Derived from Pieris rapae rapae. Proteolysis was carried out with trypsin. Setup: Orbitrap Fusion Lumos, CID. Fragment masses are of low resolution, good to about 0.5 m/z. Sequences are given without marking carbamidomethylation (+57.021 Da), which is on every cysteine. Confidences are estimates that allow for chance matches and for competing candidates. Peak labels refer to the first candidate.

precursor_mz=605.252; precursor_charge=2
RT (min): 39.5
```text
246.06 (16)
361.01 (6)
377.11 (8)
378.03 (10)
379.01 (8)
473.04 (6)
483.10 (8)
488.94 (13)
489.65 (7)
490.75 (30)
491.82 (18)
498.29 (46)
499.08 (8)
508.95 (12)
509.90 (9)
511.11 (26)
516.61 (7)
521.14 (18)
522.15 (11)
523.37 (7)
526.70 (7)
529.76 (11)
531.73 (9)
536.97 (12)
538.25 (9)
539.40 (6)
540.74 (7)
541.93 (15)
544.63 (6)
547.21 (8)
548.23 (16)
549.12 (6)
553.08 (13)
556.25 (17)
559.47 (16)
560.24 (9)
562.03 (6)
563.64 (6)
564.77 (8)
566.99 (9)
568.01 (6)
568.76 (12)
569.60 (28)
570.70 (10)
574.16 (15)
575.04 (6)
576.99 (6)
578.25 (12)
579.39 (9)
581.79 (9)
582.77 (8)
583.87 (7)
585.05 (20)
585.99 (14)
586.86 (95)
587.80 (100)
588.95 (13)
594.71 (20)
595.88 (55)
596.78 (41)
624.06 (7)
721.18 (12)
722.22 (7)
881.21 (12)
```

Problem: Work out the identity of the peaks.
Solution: 595.88 (precursor-H2O^2), 498.29 (y8^2), 585.05 (b5-NH3), 521.14 (y4), 246.06 (y2), 574.16 (a5), 881.21 (y7), 721.18 (y6), 722.22 (y6 13C), 361.01 (y3)

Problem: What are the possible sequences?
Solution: DVNCISCDAR
Probability correct: 0.99
Alternative assignments: none found

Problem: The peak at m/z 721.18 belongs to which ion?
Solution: The ion y6 accounts for m/z 721.18: the last 6 residues (ISCDAR), charge 1+.

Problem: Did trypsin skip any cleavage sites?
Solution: No, none.